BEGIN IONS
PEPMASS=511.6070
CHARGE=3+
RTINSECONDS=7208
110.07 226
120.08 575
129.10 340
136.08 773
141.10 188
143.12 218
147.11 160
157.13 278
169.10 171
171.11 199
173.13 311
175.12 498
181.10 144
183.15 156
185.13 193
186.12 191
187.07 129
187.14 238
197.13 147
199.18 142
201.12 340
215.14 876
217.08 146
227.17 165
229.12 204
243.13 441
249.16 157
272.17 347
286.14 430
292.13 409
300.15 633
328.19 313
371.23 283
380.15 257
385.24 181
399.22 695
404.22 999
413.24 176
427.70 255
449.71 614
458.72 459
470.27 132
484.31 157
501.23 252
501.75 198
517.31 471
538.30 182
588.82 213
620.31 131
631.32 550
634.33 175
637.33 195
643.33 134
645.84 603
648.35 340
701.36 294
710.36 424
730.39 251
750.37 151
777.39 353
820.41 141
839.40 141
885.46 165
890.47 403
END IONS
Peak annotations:
175.12	y1
404.22	y4
517.31	y5
648.35	y6
777.39	y7
890.47	y8
538.30	y9++
588.82	y10++
645.84	y11++
710.36	y12++
243.13	b2
643.33	b5
885.46	b7
631.32	y6-NH3
637.33	y11-NH3++
701.36	y12-H2O++
215.14	a2
Proposed peptide: LENTK[Carbamidomethyl]LEMLGTAR, probability 0.90
Calculated monoisotopic mass: 1531.8028 Da; Measured neutral mass: 1531.799 Da; Stretches of unproven order: G10-A12

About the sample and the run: Proteolysis: trypsin. Mass spectrometer: Q Exactive. Fragmentation method: HCD.